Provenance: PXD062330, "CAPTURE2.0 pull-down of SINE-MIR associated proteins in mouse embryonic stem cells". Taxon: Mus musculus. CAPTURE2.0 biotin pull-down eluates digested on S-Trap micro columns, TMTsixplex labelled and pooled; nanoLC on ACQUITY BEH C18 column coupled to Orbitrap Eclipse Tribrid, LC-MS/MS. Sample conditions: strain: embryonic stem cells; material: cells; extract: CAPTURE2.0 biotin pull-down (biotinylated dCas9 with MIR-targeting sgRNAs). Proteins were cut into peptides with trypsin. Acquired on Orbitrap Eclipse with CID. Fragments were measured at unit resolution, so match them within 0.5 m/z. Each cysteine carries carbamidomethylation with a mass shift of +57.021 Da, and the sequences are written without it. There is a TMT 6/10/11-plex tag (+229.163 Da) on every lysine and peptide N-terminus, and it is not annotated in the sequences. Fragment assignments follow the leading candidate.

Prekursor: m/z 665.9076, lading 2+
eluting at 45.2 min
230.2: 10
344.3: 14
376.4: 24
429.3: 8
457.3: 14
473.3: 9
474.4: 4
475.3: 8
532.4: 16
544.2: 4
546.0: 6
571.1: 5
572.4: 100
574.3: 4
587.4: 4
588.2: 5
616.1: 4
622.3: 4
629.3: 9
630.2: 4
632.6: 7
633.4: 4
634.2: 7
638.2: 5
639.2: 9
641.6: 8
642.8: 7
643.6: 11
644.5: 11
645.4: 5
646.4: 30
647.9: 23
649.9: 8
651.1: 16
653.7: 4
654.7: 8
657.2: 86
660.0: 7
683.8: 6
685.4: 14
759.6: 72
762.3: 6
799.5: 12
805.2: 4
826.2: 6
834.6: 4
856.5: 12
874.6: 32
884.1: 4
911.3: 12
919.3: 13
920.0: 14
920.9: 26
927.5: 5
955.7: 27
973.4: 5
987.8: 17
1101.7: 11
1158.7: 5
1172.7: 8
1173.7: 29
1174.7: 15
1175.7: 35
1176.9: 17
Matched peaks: y(1) (376.4), y(2) (475.3), y(3) (532.4), y(4) (646.4), y(5) (759.6), y(6) (874.6), y(7) (987.8), b(1) (344.3), b(2) (457.3), b(3) (572.4), b(4) (685.4), b(5) (799.5), b(6) (856.5), b(7) (955.7), a(2) (429.3), a(3) (544.2), precursor-18^2 (657.2)
Best match: NLDINGVK 0.99
PTMs: only the fixed ones
Precursor mass error: -1.2 ppm
Bonds covered: 7 of 7
From protein: SAFB-like transcription modulator (Sltm, Q8CH25)
Organism: Mus musculus
Residues the ladder does not order: none